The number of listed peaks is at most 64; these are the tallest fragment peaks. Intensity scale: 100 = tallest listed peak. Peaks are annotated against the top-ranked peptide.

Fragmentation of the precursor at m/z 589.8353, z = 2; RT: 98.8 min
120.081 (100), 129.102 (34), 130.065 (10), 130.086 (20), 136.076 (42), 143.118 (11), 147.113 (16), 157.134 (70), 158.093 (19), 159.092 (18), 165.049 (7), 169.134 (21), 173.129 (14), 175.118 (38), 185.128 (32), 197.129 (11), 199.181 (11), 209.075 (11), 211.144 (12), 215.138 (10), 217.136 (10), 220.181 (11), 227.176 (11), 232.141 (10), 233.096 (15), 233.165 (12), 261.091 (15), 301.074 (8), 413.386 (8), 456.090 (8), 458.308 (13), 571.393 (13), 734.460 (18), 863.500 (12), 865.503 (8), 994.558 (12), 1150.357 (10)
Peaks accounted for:
mz,ion
136.076,immonium Y
157.134,a(2)
158.093,y(1)-NH3
175.118,y(1)
185.128,b(2)
232.141,y(2)
458.308,y(4)
571.393,y(5)
734.460,y(6)
863.500,y(7)
Sequences that fit:
1. ALMEYLLLGR, very high, 99%
Chemical formula: C54H91N13O14S | Intensity explained: 38% | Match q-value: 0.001 | Precursor neutral mass: 1177.656 Da | Order taken from the database: A1-L2

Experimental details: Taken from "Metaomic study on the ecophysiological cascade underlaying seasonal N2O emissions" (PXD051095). Bead-beating in TEAB/NaDOC/B-PER, TCA precipitation, urea, DTT/IAA, trypsin digestion, HLB SPE; nanoLC C18 150-min gradient on Q Exactive Plus, DDA top10 HCD. Recorded for this sample: organism: wastewater treatment plant microbial community; extract: total protein, tryptic peptides. The digest was prepared with trypsin. The instrument in this experiment was Q Exactive Plus; ions were fragmented by HCD.